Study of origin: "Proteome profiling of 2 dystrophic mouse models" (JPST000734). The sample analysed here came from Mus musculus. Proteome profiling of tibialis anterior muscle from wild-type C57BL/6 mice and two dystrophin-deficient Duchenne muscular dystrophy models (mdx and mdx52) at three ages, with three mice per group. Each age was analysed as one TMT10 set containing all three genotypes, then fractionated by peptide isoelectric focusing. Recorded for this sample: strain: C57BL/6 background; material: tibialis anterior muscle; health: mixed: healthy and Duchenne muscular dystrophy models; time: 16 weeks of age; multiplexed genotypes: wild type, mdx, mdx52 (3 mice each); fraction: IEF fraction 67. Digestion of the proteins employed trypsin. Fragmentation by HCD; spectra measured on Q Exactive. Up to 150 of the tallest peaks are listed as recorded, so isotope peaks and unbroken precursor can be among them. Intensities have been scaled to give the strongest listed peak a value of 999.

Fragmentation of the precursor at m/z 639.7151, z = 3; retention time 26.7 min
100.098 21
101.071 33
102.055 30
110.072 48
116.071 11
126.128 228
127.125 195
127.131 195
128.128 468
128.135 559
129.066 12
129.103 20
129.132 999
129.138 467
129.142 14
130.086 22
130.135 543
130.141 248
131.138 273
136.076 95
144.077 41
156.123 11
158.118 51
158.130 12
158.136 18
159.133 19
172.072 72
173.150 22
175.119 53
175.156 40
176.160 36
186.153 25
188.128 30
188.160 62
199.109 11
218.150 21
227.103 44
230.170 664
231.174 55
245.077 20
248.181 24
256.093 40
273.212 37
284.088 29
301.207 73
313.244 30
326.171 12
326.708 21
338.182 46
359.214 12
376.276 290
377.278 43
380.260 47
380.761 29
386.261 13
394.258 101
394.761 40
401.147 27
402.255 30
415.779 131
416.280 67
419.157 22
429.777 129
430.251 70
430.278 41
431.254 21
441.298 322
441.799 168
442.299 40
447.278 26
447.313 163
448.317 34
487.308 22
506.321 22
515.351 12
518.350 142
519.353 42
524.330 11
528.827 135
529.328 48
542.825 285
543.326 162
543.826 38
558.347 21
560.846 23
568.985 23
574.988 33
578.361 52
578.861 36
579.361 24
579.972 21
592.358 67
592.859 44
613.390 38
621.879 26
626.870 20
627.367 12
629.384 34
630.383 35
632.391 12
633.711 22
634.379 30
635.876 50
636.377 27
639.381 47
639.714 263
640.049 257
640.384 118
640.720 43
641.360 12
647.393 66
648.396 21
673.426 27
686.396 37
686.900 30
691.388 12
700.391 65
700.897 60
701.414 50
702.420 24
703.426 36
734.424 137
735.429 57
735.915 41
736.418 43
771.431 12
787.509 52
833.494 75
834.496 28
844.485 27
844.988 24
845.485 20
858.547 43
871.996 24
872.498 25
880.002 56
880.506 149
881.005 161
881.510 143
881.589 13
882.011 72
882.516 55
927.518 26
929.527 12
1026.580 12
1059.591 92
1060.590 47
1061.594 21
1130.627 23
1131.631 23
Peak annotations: {"102.055": "E immonium", "126.128": "reporter ion", "127.125": "reporter ion", "127.131": "reporter ion", "128.128": "reporter ion", "128.135": "reporter ion", "129.132": "reporter ion", "129.138": "reporter ion", "129.142": "reporter ion", "130.135": "reporter ion", "130.141": "reporter ion", "131.138": "reporter ion", "230.170": "cleaved tag", "231.174": "cleaved tag 13C", "273.212": "a(1)", "301.207": "b(1)", "326.171": "int(PEV)", "376.276": "y(1)", "377.278": "y(1) 13C", "394.258": "b(3) 2+", "394.761": "b(3) 2+ 13C", "402.255": "a(2)", "429.777": "b(4) 2+", "430.251": "b(2)", "430.278": "b(4) 2+ 13C", "431.254": "b(2) 13C", "447.313": "y(2)", "448.317": "y(2) 13C", "518.350": "y(3)", "519.353": "y(3) 13C", "542.825": "b(6) 2+", "543.326": "b(6) 2+ 13C", "543.826": "b(6) 2+ 13C2", "558.347": "int(EK[TMT6plex]A)", "592.358": "b(7) 2+", "592.859": "b(7) 2+ 13C", "626.870": "b(8)-H2O 2+", "627.367": "b(8)-H2O 2+ 13C", "629.384": "y(4)-H2O", "633.711": "prec-H2O 3+", "635.876": "b(8) 2+", "636.377": "b(8) 2+ 13C", "639.714": "prec 3+", "640.049": "prec 3+ 13C", "640.384": "prec 3+ 13C2", "640.720": "prec 3+ 13C3", "647.393": "y(4)", "648.396": "y(4) 13C", "691.388": "b(9)-H2O 2+", "700.391": "b(9) 2+", "700.897": "b(9) 2+ 13C", "734.424": "y(5)", "735.429": "y(5) 13C", "735.915": "b(10) 2+", "736.418": "b(10) 2+ 13C", "771.431": "b(11) 2+", "787.509": "b(3)", "833.494": "y(6)", "834.496": "y(6) 13C", "858.547": "b(4)", "1059.591": "y(8)", "1060.590": "y(8) 13C", "1061.594": "y(8) 13C2", "1130.627": "y(9)", "1131.631": "y(9) 13C"}
Plausible peptides: {"[TMT6plex]-AEK[TMT6plex]APEVSEAAK[TMT6plex]": "99%"}
Modifications: a TMT 6/10/11-plex tag on the N-terminus, a TMT 6/10/11-plex tag on K3 and a TMT 6/10/11-plex tag on K12; Theoretical neutral mass: 1916.1187 Da; Precursor error: +2.5 ppm; Share of listed intensity explained: 70%; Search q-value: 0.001; Source protein: Melanoma-associated antigen D1 (Maged2, Q9ER67); Location: 45-56; Organism: Mus musculus; Precursor neutral mass: 1916.123 Da; Residues whose order the peaks leave open: P5-E6